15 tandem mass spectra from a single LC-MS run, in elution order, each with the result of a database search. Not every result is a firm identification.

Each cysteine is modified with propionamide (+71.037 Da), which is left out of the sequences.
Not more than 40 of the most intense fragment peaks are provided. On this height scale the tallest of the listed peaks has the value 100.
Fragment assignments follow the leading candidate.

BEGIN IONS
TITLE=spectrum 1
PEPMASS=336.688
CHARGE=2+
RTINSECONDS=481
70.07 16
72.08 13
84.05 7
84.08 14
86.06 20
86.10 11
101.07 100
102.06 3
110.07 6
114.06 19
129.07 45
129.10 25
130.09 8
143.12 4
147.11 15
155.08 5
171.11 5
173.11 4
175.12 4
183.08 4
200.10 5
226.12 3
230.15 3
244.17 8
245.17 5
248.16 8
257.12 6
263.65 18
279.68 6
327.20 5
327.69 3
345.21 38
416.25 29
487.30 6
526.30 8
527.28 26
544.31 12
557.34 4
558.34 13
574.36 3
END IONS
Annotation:
  147.11 y1 +K
  248.16 y2 +T
  345.21 y3 +P
  416.25 y4 +A
  544.31 y5 +Q
  129.07 b2 +GA
  257.12 b3 +Q
  129.10 y1-H2O
  130.09 y1-NH3
  230.15 y2-H2O
  327.20 y3-H2O
  526.30 y5-H2O
  527.28 y5-NH3
  263.65 y5-H2O++
  101.07 a2
  327.69 precursor-H2O++
  200.10 internal AQ
  70.07 imm P
  84.05 imm Q-NH3
  84.08 imm K-NH3
ID: GAQAPTK, 99%

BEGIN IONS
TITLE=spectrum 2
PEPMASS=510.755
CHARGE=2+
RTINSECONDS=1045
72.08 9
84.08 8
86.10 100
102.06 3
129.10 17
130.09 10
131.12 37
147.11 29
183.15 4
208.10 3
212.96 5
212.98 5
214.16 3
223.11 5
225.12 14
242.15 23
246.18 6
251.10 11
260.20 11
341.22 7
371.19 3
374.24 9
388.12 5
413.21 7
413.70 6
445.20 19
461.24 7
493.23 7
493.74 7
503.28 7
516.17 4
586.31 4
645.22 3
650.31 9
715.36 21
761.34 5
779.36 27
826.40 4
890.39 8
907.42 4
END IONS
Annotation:
  147.11 y1 +K
  246.18 y2 +V
  374.24 y4 +GA
  503.28 y5 +E
  650.31 y6 +M[Oxidation]
  779.36 y7 +E
  907.42 y8 +Q
  242.15 b2 +LQ
  371.19 b3 +E
  129.10 y1-H2O
  130.09 y1-NH3
  715.36 y7-CH4SO
  761.34 y7-H2O
  890.39 y8-NH3
  445.20 y8-H2O++
  225.12 b2-NH3
  214.16 a2
  72.08 imm V
  84.08 imm K-NH3
  86.10 imm L/I
  102.06 imm E
ID: LQEM[Oxidation]EGAVK, 99%

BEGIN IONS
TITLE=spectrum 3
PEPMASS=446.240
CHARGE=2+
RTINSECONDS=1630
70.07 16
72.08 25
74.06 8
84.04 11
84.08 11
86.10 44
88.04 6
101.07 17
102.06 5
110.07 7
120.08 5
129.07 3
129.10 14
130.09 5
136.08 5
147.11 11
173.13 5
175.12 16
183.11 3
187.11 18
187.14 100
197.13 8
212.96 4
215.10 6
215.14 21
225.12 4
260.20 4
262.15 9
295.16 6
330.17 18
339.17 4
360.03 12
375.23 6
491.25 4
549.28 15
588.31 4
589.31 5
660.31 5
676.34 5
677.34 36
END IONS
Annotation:
  175.12 y1 +R
  262.15 y2 +S
  375.23 y3 +L
  549.28 y4 +C
  677.34 y5 +Q
  339.17 y5++
  215.14 b2 +TI
  660.31 y5-NH3
  330.17 y5-H2O++
  197.13 b2-H2O
  74.06 a1
  187.14 a2
  84.04 imm Q-NH3
  86.10 imm L/I
  101.07 imm Q
ID: TIQCLSR, 99%

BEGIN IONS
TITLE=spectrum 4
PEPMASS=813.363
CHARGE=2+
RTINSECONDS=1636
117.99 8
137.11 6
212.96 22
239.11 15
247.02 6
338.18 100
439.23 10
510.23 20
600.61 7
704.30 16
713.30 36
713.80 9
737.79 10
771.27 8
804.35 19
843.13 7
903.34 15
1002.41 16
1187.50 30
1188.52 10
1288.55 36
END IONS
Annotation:
  510.23 y4
  903.34 y7 +YDD
  1002.41 y8 +V
  1187.50 y10 +GQ
  713.30 y12++ +HT
  338.18 b3 +VTH
  439.23 b4 +T
  1288.55 b12
  704.30 y12-H2O++
  804.35 precursor-H2O++
  239.11 internal TH
ID: VTHTGQVYDDGDYR, 99%

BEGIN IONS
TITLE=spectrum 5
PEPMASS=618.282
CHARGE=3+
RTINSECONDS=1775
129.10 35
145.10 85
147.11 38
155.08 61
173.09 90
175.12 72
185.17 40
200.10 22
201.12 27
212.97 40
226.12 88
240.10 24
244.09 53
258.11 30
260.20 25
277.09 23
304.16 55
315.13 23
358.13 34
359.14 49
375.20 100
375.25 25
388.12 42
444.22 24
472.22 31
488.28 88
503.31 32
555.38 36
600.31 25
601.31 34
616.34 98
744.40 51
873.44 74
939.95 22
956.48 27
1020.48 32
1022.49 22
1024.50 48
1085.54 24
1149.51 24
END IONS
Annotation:
  175.12 y1 +R
  304.16 y2 +E
  375.20 y3 +A
  488.28 y4 +L
  616.34 y5 +Q
  744.40 y6 +Q
  873.44 y7 +E
  1020.48 y8 +M[Oxidation]
  1149.51 y9 +E
  173.09 b2 +AT
  956.48 y8-CH4SO
  155.08 b2-H2O
  226.12 b3-H2O
  145.10 a2
  200.10 internal AQ
  240.10 internal QE-H2O
  258.11 internal QE
  277.09 internal EM[Oxidation]
ID: ATASSSAQEM[Oxidation]EQQLAER, 99%

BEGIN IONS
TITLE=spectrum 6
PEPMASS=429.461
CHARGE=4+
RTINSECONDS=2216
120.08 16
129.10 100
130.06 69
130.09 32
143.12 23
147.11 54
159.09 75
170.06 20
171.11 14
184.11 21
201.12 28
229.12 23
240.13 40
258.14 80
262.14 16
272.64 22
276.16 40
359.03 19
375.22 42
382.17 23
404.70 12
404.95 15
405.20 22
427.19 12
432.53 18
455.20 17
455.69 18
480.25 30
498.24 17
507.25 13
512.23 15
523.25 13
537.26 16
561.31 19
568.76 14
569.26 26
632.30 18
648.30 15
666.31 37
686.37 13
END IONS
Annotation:
  147.11 y1 +K
  276.16 y2 +E
  375.22 y3 +V
  561.31 y4 +W
  129.10 y1-H2O
  130.09 y1-NH3
  258.14 y2-H2O
  272.64 y4-NH3++
  240.13 b2-NH3
  120.08 b2-H2O++
  382.17 b6-NH3++
  455.20 b7-H2O++
  455.69 b7-NH3++
  512.23 b8-NH3++
  568.76 b9-H2O++
  569.26 b9-NH3++
  201.12 internal VE-CO
  229.12 internal VE
  159.09 imm W
ID: QKEQEHM[Oxidation]INWVEK, 90%

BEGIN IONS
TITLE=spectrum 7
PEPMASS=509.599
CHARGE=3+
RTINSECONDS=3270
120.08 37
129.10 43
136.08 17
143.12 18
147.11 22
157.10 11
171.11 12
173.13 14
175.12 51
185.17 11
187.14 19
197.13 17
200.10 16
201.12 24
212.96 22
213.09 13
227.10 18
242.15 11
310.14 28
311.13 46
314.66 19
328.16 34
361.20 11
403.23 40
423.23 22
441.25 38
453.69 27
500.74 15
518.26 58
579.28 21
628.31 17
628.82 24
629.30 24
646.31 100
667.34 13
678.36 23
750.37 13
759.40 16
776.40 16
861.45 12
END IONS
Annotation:
  175.12 y1 +R
  403.23 y3 +VE
  518.26 y4 +D
  646.31 y5 +Q
  759.40 y6 +I
  200.10 b2 +QA
  328.16 b3 +Q
  441.25 b4 +L
  667.34 b6 +PE
  628.31 y5-H2O
  314.66 y5-H2O++
  311.13 b3-NH3
  423.23 b4-H2O
  750.37 b7-H2O
  227.10 internal PE
  242.15 internal QL
ID: QAQLPETIQDVER, 99%

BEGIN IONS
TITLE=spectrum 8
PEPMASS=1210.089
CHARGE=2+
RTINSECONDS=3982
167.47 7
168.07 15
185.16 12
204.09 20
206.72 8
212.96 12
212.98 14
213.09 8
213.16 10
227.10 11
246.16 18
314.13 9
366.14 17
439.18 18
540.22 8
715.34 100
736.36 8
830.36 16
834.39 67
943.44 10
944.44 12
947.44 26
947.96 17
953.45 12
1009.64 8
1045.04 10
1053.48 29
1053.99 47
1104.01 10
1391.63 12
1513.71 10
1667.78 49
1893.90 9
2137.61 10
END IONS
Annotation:
  246.16 y2 +AR
  715.34 y6
  830.36 y7 +D
  943.44 y8 +L
  1513.71 y14
  1667.78 y16 +PG
  834.39 y16++
  1893.90 y18 +PE
  947.44 y18++
  1053.48 y20++ +PD
  1104.01 y21++ +T
  213.16 b2 +VL
  185.16 a2
  213.09 internal PD
  227.10 internal PE
  314.13 internal TPD
  439.18 internal PDPE
ID: VLTPDPEPGPGSESILDPEQDAR, 90%

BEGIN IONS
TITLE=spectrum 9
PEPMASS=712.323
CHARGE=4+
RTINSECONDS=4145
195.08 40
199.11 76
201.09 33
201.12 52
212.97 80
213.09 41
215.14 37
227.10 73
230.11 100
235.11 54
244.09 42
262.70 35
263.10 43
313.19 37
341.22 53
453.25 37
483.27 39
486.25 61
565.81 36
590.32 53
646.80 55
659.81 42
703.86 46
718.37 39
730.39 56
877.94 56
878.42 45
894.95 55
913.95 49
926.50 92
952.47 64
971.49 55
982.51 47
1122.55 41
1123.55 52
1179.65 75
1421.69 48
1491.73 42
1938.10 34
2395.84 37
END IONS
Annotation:
  730.39 y6
  926.50 y8 +PV
  1179.65 y11 +PGV
  590.32 y11++
  877.94 y15++
  646.80 y23++++
  263.10 b2 +FD
  235.11 a2
ID: FDPETNSDDACTYHPGVPVFHDALK, 60%

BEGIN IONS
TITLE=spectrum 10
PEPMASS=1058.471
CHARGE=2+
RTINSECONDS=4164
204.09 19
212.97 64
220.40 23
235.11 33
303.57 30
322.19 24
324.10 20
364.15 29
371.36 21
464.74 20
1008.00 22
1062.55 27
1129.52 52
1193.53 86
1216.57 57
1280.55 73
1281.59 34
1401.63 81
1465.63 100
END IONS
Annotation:
  322.19 y2 +FR
  1193.53 y9
  1280.55 y10 +S
  1465.63 y12 +GQ
  235.11 b2 +SF
  364.15 b3 +E
  1129.52 y9-CH4SO
  1216.57 y10-CH4SO
  1401.63 y12-CH4SO
ID: SFESTVGQSPDM[Oxidation]YSYVFR, 90%

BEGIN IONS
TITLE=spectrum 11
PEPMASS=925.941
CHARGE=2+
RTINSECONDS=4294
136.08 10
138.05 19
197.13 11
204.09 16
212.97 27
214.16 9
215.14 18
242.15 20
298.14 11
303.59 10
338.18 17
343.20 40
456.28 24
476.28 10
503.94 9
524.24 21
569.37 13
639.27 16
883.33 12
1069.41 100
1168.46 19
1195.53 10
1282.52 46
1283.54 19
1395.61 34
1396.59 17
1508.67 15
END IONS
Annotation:
  338.18 y2 +YR
  524.24 y4 +GE
  639.27 y5 +D
  883.33 y7 +ED
  1069.41 y9 +GE
  1168.46 y10 +V
  1282.52 y11 +N
  1395.61 y12 +L
  1508.67 y13 +L
  215.14 b2 +TL
  343.20 b3 +Q
  456.28 b4 +L
  569.37 b5 +L
  197.13 b2-H2O
  214.16 internal LQ-CO
  242.15 internal LQ
  136.08 imm Y
ID: TLQLLNVGEEDDGEYR, 99%

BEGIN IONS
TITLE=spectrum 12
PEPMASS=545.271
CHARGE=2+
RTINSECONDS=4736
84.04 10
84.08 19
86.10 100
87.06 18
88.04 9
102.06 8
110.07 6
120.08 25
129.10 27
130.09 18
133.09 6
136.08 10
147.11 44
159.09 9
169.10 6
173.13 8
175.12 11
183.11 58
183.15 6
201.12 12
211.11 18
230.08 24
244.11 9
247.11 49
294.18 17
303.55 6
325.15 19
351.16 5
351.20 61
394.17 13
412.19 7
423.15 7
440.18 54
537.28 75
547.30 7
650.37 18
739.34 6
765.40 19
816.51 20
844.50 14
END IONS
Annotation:
  147.11 y1 +K
  294.18 y2 +F
  351.20 y3 +G
  537.28 y4 +W
  650.37 y5 +I
  765.40 y6 +D
  211.11 b2 +[Gln->pyro-Glu]-QV
  325.15 b3 +N
  440.18 b4 +D
  739.34 b6 +IW
  129.10 y1-H2O
  130.09 y1-NH3
  423.15 b4-NH3
  84.04 a1
  183.11 a2
  412.19 a4
  230.08 internal ND
  244.11 internal WG
  84.08 imm K-NH3
  86.10 imm L/I
  87.06 imm N
  88.04 imm D
  120.08 imm F
  159.09 imm W
ID: [Gln->pyro-Glu]-QVNDIWGFK, 99%

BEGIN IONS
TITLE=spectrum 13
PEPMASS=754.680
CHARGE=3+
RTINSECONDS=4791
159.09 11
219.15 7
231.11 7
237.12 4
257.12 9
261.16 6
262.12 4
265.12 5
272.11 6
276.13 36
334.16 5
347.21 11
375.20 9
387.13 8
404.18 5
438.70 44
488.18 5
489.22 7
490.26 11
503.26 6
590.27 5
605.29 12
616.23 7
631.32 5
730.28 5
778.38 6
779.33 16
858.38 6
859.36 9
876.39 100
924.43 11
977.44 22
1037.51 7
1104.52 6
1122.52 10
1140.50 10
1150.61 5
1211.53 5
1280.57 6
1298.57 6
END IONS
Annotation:
  261.16 y2 +NK
  490.26 y4 +TQ
  605.29 y5 +D
  779.33 y6 +C
  876.39 y7 +P
  438.70 y7++
  977.44 y8 +T
  489.22 y8++
  1140.50 y9 +Y
  1211.53 y10 +A
  1298.57 y11 +S
  276.13 b3 +AGF
  375.20 b4 +V
  503.26 b6 +GA
  631.32 b7 +Q
  778.38 b8 +F
  1122.52 b11 +WSA
  237.12 y4-NH3++
  858.38 y7-H2O
  859.36 y7-NH3
  1280.57 y11-H2O
  1104.52 b11-H2O
  347.21 a4
  257.12 internal GAQ
  265.12 internal YT
  272.11 internal PC
  334.16 internal FW
  387.13 internal PCD
  616.23 internal PCDTQ
  730.28 internal PCDTQN
  159.09 imm W
ID: AGFVGAQFWSAYTPCDTQNK, 99%

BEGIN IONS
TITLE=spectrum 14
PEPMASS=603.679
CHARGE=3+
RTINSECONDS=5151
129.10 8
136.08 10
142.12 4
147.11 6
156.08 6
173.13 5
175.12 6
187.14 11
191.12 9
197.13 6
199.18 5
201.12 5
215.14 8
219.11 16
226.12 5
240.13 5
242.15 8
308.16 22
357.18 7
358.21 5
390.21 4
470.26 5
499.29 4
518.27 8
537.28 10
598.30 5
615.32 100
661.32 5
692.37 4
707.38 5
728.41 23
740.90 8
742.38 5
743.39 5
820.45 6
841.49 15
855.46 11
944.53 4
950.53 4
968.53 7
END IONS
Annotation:
  175.12 y1 +R
  390.21 y3 +QS
  518.27 y4 +Q
  615.32 y5 +P
  308.16 y5++
  728.41 y6 +L
  841.49 y7 +L
  499.29 b5
  855.46 b8 +LDQ
  968.53 b9 +L
  598.30 y5-NH3
  240.13 b3-H2O
  950.53 b9-H2O
  173.13 internal SL-CO
  201.12 internal SL
  226.12 internal PQ
  242.15 internal LQ
  357.18 internal LDQ
  470.26 internal QILD
ID: GSLQILDQLLLPQQSR, 99%

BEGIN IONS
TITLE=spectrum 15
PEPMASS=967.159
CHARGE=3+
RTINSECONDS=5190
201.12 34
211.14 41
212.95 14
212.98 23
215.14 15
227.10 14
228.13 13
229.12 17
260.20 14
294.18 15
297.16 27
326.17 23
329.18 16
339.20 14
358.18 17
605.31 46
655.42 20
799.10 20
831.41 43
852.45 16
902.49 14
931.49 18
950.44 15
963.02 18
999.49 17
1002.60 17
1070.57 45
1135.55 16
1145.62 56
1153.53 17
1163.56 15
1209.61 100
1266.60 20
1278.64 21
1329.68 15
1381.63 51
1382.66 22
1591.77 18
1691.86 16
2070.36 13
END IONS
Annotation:
  852.45 y8
  999.49 y9 +M[Oxidation]
  1209.61 y11 +PL
  605.31 y11++
  931.49 y17++
  229.12 b2 +DI
  1153.53 b10
  1266.60 b11 +L
  1381.63 b12 +D
  1591.77 b14 +PL
  329.18 y3-H2O
  1145.62 y11-CH4SO
  201.12 a2
  326.17 internal LDP
  358.18 internal PLM[Oxidation]
ID: DISILQCHGDLDPLVPLM[Oxidation]FGSLTAEK, 90%

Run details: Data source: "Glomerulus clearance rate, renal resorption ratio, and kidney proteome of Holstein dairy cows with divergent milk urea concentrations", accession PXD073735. In terms of species, the sample is from Bos taurus. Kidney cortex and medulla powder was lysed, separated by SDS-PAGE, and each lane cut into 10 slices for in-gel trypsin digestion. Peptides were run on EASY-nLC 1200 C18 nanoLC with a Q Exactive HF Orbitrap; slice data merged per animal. Conditions of this sample: strain: German Holstein; material: kidney cortex and medulla; medium: total mixed ration, 15% crude protein. Cleavage enzyme: trypsin. Mass spectrometer: Q Exactive HF.